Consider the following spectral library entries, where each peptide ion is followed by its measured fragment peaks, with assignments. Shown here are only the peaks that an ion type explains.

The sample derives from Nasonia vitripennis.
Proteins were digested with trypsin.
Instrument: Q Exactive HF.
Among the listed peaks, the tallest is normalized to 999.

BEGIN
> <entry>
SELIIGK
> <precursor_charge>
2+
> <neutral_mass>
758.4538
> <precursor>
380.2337
60.0450   134 a1
84.0448   63 E-18 immonium
84.0812   325 K-17 immonium
86.0968   999 L/I immonium
101.1072   35 K immonium
102.0549   62 E immonium
129.1020   454 y1-18
130.0857   124 y1-17
147.1124   308 y1
186.1228   101 y2-18
187.1069   46 y2-17
189.0866   787 a2
199.1802   206 int(LI-28)
204.1339   539 y2
217.0814   491 b2
227.1749   186 int(LI)
317.2173   447 y3
330.1653   101 b3
430.3010   192 y4
543.3853   316 y5
END
Probability correct: 99%